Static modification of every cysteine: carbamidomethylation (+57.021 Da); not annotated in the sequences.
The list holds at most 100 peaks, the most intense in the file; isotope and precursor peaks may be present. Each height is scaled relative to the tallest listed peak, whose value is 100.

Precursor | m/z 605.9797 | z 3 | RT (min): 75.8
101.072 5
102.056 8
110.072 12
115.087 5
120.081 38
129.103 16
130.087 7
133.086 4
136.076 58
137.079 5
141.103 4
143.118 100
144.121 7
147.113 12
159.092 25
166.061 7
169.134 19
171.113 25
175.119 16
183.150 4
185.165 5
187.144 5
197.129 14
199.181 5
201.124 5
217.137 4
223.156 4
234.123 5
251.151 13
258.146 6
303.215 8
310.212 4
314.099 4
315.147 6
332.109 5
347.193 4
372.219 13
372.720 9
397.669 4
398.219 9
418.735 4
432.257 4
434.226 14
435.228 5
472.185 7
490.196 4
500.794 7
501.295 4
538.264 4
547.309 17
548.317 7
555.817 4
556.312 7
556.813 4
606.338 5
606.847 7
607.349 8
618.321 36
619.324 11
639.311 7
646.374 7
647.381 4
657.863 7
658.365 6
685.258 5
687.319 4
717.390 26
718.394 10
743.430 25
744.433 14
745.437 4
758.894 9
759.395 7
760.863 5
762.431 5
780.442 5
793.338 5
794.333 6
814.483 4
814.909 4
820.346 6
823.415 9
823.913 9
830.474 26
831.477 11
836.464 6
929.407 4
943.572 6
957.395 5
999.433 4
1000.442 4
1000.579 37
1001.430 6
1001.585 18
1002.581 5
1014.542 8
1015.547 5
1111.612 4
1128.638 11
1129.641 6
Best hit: GIESDWQGLLVGEEKR
Estimated confidence: almost certain, 99%
Competing matches: none
PTMs: none
Formula: C79H126N22O27
Source protein: FYVE, RhoGEF and PH domain-containing protein 6 (FGD6, Q6ZV73)
Position in protein: 669-684
Species: Homo sapiens
Order taken from the database: G1-I2, S4-D5, G8-L9, G12-E13
Explained peaks: 175.119 y(1), 303.215 y(2), 432.257 y(3), 618.321 y(5), 717.390 y(6), 830.474 y(7), 1000.579 y(9), 500.794 y(9)^2, 1128.638 y(10), 657.863 y(11)^2, 758.894 y(13)^2, 823.415 y(14)^2, 171.113 b(2), 1111.612 y(10)-17, 555.817 y(10)-18^2, 556.312 y(10)-17^2, 143.118 a(2), 258.146 int EK, 314.099 int ESD-18, 315.147 int WQ, 332.109 int ESD, 101.072 immonium Q, 102.056 immonium E, 159.092 immonium W, 144.121 a(2) 13C, 501.295 y(9)^2 13C, 556.813 y(10)-17^2 13C, 619.324 y(5) 13C, 658.365 y(11)^2 13C, 718.394 y(6) 13C, 759.395 y(13)^2 13C, 823.913 y(14)^2 13C, 831.477 y(7) 13C, 1001.585 y(9) 13C, 1002.581 y(9) 13C2, 1129.641 y(10) 13C

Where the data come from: In terms of species, the sample is from Homo sapiens. Conditions of this sample: material: kidney tissue; method: LC-MS/MS, Q Exactive HF. Peptides were produced with trypsin as the protease. Fragmentation = HCD.